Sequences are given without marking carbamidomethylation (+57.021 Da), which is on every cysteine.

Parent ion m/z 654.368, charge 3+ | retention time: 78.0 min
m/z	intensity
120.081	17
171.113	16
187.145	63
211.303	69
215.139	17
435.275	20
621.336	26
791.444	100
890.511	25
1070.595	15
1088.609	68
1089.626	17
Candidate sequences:
  TLFAQALQPTVGIADFLR (prob. 0.90)
Modified residues: none
Monoisotopic mass: 1960.0782 Da
Share of listed intensity explained: 81%
Backbone bonds with an ion: 6 of 17
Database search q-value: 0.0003
Protein match: Hydrolase, haloacid dehalogenase-like family (BruAb2_0264, Q579I5)
Organism: Brucella abortus
Observed mass: 1960.082 Da
Order not shown by the fragments: T1-L2, F3-Q8, P9-T10, G12-I13, A14-D15, F16-R18
Peaks accounted for:
mz,ion
435.28,y3
621.34,y5
791.44,y7
890.51,y8
1088.61,y10
215.14,b2
1070.60,y10-H2O
187.15,a2
171.11,int(GI)
120.08,imm F

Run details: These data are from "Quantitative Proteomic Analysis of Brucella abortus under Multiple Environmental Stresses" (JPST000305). Sample origin: Brucella abortus. Sample details: strain: 104-M; material: cells. The proteins had been digested by trypsin. Instrument used: Q Exactive.